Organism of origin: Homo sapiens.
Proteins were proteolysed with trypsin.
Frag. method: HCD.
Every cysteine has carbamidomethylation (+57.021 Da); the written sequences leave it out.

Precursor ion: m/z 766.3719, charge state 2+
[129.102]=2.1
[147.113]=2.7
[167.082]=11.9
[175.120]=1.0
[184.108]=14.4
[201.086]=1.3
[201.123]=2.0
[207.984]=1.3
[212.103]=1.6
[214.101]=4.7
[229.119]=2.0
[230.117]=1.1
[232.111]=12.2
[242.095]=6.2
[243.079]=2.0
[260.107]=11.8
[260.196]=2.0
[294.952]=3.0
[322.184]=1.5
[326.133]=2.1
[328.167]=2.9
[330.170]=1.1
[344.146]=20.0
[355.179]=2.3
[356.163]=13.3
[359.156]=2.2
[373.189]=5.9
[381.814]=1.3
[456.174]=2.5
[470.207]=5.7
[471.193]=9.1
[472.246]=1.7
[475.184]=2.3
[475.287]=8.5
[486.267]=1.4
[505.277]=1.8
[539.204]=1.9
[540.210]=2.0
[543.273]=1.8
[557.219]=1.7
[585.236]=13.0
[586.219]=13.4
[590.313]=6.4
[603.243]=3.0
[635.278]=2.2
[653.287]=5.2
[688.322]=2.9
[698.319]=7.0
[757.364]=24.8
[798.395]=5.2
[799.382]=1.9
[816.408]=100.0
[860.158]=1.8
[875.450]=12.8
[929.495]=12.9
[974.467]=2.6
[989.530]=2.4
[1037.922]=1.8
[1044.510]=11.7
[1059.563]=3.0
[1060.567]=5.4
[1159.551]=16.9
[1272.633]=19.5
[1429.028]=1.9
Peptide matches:
#1 QMLDDIPEDNTLK [99%]
Elemental formula: C64H106N16O25S
Monoisotopic mass: 1530.7236 Da
Backbone bonds with an ion: 9 of 12
From protein: Spermatogenesis-associated protein 22 (SPATA22, Q8NHS9)
Location: 212-224
Species: Homo sapiens
Observed mass: 1530.729 Da
Order not shown by the fragments: Q1-M2, P7-E8, N10-T11
Peak labels:
129.102: y1-H2O
147.113: y1
201.123: internal LD-CO
229.119: internal LD
232.111: a2
242.095: b2-H2O
243.079: b2-NH3
260.107: b2
260.196: y2
344.146: internal LDD
355.179: b3-H2O
356.163: b3-NH3
373.189: b3
456.174: internal PEDN
470.207: b4-H2O
471.193: b4-NH3
475.184: internal MLDD
475.287: y4
557.219: internal PEDNT
585.236: b5-H2O
586.219: b5-NH3
590.313: y5
603.243: b5
698.319: b6-H2O
757.364: parent-H2O++
798.395: y7-H2O
799.382: y7-NH3
816.408: y7
929.495: y8
1044.510: y9
1159.551: y10
1272.633: y11